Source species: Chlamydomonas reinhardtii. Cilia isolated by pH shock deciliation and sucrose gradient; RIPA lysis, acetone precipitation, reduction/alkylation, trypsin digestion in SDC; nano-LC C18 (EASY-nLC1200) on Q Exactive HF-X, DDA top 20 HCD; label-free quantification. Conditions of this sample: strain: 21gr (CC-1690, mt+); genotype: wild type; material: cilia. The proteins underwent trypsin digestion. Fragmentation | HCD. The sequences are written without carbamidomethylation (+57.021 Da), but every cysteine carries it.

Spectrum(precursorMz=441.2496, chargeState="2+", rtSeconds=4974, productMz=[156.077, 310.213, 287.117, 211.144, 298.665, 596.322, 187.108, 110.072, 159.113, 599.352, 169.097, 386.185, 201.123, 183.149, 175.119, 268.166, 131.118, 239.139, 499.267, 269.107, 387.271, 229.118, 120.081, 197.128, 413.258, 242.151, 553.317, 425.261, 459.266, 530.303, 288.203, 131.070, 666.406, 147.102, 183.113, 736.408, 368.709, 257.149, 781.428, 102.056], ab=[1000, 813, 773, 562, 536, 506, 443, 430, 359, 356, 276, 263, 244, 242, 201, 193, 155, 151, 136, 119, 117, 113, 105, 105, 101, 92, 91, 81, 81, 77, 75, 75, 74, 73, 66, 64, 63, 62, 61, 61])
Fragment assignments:
y1 +H: 156.077
y2 +M: 287.117
y3 +V: 386.185
y4 +L: 499.267
y5 +P: 596.322
y5++: 298.665
b2 +VS: 187.108
y2-H2O: 269.107
b2-H2O: 169.097
b3-H2O: 268.166
a2: 159.113
PL-CO internal: 183.149
VP internal: 197.128
PL internal: 211.144
VPL internal: 310.213
Imm-H: 110.072
Interpretation: VSVPLVMH
Match confidence: almost certain
Not ruled out: none found
Molecular formula: C40H68N10O10S
Calculated monoisotopic mass: 880.4841 Da
Precursor error: +0.7 ppm
Matched intensity: 72%
Backbone bonds with an ion: 6 of 7
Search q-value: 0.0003
From protein: PF6 protein (CHLRE_10g434400v5, Q9ATK5)
Residues: 527-534
Protein's organism: Chlamydomonas reinhardtii